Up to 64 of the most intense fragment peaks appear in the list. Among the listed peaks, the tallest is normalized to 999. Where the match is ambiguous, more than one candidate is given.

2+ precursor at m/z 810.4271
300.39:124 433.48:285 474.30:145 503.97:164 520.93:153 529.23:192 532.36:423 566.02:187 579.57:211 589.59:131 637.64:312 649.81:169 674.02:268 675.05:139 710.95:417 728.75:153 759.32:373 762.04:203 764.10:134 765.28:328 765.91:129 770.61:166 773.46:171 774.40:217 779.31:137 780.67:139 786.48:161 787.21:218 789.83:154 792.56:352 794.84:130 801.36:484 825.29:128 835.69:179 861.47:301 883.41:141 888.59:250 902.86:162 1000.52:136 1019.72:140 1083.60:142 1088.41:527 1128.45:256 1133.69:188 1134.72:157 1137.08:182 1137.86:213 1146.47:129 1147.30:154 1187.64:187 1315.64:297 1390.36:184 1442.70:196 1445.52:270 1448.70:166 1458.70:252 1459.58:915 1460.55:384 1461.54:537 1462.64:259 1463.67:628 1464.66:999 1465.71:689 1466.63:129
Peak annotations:
433.48 b1
474.30 y4
532.36 b2
759.32 y6
801.36 p-H2O^2
861.47 b5
888.59 y7
1000.52 y8-NH3
1088.41 y9
1146.47 b7
1187.64 y10
Best candidate: (tmtpro)-QVAEEWVNQGR 99%
Calculated monoisotopic mass: 1618.8388 Da | Precursor mass error: +0.5 ppm | Intensity explained: 20% | Backbone bonds with an ion: 5 of 10 | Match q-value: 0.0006 | Protein match: N-acetylneuraminate lyase (Npl, Q9DCJ9) | Protein positions: 65-75 | Species: Mus musculus | Observed mass: 1618.840 Da

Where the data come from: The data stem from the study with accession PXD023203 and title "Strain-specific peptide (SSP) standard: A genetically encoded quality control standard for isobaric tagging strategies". The origin of the sample is Mus musculus. Recorded for this sample: material: liver; mixed channels: liver from 8 mouse strains (129S1/SvImJ, A/J, C57BL/6J, CAST/EiJ, NOD/ShiLtJ, NZO/HlLtJ, PWK/PhJ, WSB/EiJ). Enzyme: trypsin. Fragmentation by CID; spectra measured on Orbitrap Eclipse. Fragment masses are of low resolution, good to about 0.5 m/z.